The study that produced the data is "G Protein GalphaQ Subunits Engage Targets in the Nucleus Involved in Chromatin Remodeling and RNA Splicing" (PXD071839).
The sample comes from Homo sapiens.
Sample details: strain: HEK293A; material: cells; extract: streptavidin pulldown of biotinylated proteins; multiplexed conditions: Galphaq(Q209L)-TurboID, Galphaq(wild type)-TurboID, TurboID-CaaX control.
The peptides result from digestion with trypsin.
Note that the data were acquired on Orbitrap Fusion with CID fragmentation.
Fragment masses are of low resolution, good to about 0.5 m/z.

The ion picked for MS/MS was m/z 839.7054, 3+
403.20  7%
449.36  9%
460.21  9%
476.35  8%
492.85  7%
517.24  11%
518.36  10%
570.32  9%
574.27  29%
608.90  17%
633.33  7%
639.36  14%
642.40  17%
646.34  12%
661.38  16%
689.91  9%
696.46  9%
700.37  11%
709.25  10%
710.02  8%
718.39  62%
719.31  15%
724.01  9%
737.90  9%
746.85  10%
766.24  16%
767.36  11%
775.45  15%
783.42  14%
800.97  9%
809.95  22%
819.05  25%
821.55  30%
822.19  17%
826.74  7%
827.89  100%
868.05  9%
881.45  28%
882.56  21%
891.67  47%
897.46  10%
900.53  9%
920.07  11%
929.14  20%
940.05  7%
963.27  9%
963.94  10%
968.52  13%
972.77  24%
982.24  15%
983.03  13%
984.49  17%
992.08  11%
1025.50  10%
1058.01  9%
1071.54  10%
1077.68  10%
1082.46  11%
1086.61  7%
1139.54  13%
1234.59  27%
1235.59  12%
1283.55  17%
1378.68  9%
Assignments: 718.39 is y10; 891.67 is b18-H2O^2+; 574.27 is y8; 881.45 is y11; 1234.59 is b11; 819.05 is b17^2+; 972.77 is b20^2+; 809.95 is b17-H2O^2+; 929.14 is b19^2+; 984.49 is b9; 642.40 is y17^2+; 1283.55 is y17; 661.38 is y9; 719.31 is y10 isotope; 775.45 is b16^2+; 639.36 is b4; 783.42 is b6; 968.52 is y12; 1139.54 is y15; 1235.59 is b11 isotope; 920.07 is b19-H2O^2+; 992.08 is b21-H2O^2+; 1082.46 is y14; 517.24 is y7; 700.37 is y10-H2O; 746.85 is b15^2+; 1071.54 is b10; 1025.50 is y13; 897.46 is b8; 696.46 is b5; 724.01 is y18^2+; 900.53 is b18^2+; 1378.68 is b13; 1058.01 is b23^2+; 570.32 is y15^2+; 460.21 is y6; 737.90 is b15-H2O^2+; 868.05 is y22^2+; 476.35 is b3; 403.20 is y5; 1086.61 is b24^2+; 633.33 is y17-H2O^2+; 940.05 is y24^2+; 492.85 is b9^2+
Proposed peptide: (+304.21)-GGGYGSGGSSYGSGGGSYGSGGGGGGGR (prob. 99%)
PTMs: a TMTpro tag on the N-terminus | Formula: C95[13C]7H150N32[15N]2O41 | Theoretical neutral mass: 2516.0873 Da | Precursor mass error: +2.8 ppm | Cleavages seen: 20 of 27 | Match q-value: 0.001 | Protein match: Keratin, type II cytoskeletal 1 (KRT1, P04264) | Taxon: Homo sapiens | Neutral mass: 2516.094 Da